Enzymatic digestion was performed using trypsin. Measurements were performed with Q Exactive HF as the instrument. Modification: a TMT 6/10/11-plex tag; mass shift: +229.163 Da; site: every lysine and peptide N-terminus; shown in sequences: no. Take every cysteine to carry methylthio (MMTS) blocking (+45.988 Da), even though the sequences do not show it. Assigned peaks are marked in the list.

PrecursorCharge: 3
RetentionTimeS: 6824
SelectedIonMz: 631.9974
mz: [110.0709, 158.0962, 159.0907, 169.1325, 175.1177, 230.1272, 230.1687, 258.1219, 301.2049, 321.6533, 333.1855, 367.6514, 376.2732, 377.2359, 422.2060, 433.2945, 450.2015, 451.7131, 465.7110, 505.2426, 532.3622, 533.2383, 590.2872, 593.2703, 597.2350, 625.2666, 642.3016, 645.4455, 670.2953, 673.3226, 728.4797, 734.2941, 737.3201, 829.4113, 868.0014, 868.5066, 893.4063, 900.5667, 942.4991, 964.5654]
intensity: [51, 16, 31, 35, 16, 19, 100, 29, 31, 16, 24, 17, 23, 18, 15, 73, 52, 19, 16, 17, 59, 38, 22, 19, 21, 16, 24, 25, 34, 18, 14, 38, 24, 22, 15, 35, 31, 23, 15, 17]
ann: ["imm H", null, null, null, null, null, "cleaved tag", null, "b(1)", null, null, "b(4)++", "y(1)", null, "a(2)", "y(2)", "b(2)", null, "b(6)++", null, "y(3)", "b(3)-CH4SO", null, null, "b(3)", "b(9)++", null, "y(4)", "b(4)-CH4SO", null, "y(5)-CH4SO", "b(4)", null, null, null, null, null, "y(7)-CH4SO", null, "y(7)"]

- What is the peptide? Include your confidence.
  #1 ACM[+15.9949]HPVTAM[+15.9949]LVGK | confident, 99%

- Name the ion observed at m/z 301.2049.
  The peak at m/z 301.2049 comes from b(1), that is, the first residue (A), charge 1+.